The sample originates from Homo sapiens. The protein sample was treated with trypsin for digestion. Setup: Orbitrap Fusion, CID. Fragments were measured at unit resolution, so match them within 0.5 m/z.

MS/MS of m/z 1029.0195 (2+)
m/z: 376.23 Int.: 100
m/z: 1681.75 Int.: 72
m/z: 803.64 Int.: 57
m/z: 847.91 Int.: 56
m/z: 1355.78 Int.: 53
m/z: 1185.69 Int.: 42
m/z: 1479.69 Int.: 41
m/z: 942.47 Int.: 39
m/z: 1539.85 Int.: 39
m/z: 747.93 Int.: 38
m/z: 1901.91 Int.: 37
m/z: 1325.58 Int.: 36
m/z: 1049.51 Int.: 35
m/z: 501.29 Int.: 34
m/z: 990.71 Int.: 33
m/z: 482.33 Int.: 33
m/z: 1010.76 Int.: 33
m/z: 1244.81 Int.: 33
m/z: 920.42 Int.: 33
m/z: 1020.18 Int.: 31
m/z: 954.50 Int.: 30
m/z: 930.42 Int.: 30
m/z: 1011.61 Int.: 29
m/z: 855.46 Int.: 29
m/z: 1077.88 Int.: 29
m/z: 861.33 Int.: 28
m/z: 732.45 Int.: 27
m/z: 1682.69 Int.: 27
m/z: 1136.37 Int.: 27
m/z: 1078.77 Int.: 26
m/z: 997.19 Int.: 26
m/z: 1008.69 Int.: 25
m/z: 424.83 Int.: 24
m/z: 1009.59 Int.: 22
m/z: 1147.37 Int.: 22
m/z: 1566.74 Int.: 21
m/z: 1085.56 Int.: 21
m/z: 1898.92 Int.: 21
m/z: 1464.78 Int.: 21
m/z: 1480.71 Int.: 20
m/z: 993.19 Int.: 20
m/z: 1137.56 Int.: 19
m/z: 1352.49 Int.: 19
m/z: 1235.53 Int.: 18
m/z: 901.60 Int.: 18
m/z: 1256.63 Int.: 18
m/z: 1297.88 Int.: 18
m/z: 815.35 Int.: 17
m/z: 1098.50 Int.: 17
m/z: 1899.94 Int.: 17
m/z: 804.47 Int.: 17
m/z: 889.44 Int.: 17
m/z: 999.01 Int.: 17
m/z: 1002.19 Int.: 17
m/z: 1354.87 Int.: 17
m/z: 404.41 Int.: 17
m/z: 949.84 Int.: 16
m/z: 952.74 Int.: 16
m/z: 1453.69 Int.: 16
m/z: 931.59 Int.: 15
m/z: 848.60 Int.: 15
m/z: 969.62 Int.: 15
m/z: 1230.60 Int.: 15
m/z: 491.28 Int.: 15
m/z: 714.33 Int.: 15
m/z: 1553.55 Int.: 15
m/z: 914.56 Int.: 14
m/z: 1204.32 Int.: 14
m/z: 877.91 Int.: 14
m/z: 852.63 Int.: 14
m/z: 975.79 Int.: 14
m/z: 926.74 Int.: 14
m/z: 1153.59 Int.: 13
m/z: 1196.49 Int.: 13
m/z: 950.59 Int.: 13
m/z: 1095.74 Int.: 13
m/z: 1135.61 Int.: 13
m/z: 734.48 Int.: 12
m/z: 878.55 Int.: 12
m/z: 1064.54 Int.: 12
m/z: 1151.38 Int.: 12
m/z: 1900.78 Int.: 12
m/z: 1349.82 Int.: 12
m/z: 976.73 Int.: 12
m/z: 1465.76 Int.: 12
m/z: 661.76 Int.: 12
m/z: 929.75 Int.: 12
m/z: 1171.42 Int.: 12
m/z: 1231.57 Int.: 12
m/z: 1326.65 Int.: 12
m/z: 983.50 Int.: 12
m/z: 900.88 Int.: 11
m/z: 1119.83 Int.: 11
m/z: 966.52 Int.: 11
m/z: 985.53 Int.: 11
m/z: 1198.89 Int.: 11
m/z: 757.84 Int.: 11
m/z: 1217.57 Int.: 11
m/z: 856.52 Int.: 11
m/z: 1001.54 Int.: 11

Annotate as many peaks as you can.
376.23 (y_1), 1681.75 (b_11), 942.47 (y_11^2+), 747.93 (y_8^2+), 1325.58 (b_8), 1049.51 (b_6), 920.42 (b_5), 1020.18 (precursor-18^2+), 861.33 (y_5), 732.45 (y_4), 1682.69 (b_11 M+1), 1008.69 (y_6), 1566.74 (b_10), 1137.56 (y_7), 1453.69 (b_9), 491.28 (y_2), 1196.49 (b_7), 1326.65 (b_8 M+1)

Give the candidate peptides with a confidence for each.
(ac)-MEMEK(tmt)EFEQIDK(tmt) (firm)

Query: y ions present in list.
y1, y2, y4, y5, y6, y7, y8 and y11.

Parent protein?
Tyrosine-protein phosphatase non-receptor type 1 (PTPN1, P18031), residues 1 to 12.